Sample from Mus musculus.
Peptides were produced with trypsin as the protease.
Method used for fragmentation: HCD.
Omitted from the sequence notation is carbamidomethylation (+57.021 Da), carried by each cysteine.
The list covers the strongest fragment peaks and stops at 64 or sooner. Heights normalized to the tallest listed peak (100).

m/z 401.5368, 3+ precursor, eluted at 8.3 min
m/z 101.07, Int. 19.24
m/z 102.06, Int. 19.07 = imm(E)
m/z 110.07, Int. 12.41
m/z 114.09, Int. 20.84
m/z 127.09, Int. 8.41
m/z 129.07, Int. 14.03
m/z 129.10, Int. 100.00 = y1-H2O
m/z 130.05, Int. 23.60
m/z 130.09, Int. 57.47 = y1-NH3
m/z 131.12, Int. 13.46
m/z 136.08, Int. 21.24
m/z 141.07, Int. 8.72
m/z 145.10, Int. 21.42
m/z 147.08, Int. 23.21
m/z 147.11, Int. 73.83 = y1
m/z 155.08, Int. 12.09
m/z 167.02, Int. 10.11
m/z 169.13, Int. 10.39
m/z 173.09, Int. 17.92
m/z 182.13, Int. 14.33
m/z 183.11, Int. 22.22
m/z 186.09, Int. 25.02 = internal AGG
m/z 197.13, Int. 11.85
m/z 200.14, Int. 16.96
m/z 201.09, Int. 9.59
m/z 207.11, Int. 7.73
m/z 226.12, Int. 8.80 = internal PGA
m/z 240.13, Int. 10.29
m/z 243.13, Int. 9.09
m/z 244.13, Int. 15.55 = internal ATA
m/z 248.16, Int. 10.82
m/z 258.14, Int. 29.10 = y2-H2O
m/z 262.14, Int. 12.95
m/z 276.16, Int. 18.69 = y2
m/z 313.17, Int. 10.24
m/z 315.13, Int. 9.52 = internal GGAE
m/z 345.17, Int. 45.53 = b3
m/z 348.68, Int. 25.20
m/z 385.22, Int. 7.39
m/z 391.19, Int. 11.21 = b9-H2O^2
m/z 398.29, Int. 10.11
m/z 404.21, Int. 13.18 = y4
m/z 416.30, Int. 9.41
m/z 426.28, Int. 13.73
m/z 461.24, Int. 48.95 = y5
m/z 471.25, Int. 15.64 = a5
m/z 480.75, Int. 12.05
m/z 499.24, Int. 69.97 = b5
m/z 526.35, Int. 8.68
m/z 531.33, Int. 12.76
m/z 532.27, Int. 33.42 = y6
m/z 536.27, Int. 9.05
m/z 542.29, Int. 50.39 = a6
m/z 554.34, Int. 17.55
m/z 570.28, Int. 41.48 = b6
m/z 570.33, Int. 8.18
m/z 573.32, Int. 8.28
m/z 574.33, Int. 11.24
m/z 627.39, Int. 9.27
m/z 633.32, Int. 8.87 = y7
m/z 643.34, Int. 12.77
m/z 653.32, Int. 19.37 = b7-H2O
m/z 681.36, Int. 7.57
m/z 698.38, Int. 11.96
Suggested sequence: RMGPGATAGGAEK
Estimated probability: 0.99
PTMs: none
Elemental formula: C48H83N17O17S
Calculated monoisotopic mass: 1201.5874 Da
Mass error: +1.0 ppm
Backbone bonds with an ion: 8 of 12
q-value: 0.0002
Source protein: Ras-related protein Rab-1A (Rab1a, P62821)
Residues: 175-187